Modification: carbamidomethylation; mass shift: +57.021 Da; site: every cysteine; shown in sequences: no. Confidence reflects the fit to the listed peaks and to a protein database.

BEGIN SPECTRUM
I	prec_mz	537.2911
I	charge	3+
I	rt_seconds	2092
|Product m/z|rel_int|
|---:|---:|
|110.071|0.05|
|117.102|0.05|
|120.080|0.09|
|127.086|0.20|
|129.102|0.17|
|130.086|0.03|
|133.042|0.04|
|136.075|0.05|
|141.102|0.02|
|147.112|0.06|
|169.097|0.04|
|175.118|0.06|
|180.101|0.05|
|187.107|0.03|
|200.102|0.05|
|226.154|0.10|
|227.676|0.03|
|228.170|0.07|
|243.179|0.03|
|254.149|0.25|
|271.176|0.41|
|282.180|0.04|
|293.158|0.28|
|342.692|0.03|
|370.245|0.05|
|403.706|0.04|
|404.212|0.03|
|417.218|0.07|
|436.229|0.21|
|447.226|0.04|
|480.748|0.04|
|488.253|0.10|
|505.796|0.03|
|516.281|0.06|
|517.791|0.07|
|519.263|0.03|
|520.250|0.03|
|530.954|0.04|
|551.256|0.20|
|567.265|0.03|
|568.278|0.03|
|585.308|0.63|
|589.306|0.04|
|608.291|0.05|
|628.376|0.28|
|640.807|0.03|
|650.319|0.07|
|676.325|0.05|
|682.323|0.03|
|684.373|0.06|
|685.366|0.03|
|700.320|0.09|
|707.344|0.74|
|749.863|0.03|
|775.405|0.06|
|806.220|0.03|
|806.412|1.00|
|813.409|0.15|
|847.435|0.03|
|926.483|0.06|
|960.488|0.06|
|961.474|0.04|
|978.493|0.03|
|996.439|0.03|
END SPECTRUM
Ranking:
1) LAQQGSDLIVPAGGQR (confidence 0.99)
Theoretical neutral mass: 1608.8584 Da; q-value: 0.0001; Source protein: Arfaptin-1 (ARFIP1, P53367); Precursor neutral mass: 1608.851 Da; Residues the ladder does not order: L1-S6, G13-Q15
Interpreted peaks: {"175.118": "y1", "417.218": "y4", "488.253": "y5", "293.158": "y6++", "684.373": "y7", "342.692": "y7++", "585.308": "b6", "700.320": "b7", "813.409": "b8", "926.483": "b9", "568.278": "b6-NH3", "682.323": "b7-H2O"}

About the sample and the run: The biological source of the sample is Homo sapiens. Recorded for this sample: material: colon biopsy tissue; clinical group: severe ulcerative colitis; treatment: none (no infliximab history). The sample was digested using trypsin. MS/MS on Orbitrap Exploris 480, fragmentation by HCD.